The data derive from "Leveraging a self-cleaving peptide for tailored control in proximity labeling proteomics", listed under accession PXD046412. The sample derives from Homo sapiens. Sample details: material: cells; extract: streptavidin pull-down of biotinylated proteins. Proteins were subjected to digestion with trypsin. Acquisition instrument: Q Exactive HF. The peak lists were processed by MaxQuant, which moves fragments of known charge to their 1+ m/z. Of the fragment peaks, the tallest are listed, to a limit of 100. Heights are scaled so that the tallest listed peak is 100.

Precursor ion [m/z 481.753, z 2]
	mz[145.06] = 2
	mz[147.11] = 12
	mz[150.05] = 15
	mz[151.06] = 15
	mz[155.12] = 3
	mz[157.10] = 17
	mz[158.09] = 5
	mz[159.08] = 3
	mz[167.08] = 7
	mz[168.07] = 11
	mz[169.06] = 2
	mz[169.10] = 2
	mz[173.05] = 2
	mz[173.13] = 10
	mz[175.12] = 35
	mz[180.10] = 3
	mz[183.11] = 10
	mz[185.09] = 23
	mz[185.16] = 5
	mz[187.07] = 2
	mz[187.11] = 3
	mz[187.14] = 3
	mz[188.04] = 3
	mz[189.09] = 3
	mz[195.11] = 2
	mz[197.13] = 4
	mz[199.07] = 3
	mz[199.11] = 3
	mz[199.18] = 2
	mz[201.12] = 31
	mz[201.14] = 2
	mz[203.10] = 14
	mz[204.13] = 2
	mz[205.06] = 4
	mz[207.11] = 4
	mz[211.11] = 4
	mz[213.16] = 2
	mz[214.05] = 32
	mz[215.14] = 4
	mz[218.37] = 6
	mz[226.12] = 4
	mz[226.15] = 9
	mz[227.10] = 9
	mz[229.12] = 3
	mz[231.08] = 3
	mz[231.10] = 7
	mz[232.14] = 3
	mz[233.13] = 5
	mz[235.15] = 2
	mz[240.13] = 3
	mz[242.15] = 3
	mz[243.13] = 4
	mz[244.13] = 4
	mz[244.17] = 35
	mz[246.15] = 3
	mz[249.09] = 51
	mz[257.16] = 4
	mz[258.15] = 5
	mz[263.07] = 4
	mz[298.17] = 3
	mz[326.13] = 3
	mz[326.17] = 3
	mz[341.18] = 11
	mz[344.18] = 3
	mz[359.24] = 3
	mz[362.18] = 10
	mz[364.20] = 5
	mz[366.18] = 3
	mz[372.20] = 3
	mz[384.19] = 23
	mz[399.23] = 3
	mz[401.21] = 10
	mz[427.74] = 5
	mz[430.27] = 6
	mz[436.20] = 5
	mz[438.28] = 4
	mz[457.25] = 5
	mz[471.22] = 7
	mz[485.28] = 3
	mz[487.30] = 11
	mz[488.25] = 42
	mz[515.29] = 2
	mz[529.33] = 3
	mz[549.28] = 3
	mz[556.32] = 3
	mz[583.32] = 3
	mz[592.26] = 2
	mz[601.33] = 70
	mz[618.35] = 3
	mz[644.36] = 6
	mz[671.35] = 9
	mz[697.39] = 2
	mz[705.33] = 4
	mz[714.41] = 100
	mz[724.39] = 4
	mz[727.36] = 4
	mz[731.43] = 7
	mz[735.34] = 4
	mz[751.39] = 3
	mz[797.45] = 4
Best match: TM[+15.9949]IISPER - almost certain
Molecular formula: C40H71N11O14S
Calculated monoisotopic mass: 961.4903 Da
Share of listed intensity explained: 52%
Backbone bonds with an ion: 5 of 7
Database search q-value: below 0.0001
Source protein: Splicing factor 3B subunit 1 (SF3B1, O75533)
Species: Homo sapiens
Observed mass: 961.491 Da
Order not shown by the fragments: T1-M2, P6-E7
Interpreted peaks:
* 158.09 = y1-17
* 173.13 = int IS-28
* 175.12 = y1
* 183.11 = int IS-18
* 185.09 = b2-64
* 199.11 = int PE-28
* 201.12 = int IS
* 227.10 = int PE
* 231.08 = b2-18
* 249.09 = b2
* 298.17 = b3-64
* 362.18 = b3
* 384.19 = y3-17
* 401.21 = y3
* 457.25 = b4-18
* 471.22 = y4-17
* 488.25 = y4
* 583.32 = y5-18
* 601.33 = y5
* 714.41 = y6
* 724.39 = b7-64
* 797.45 = y7-64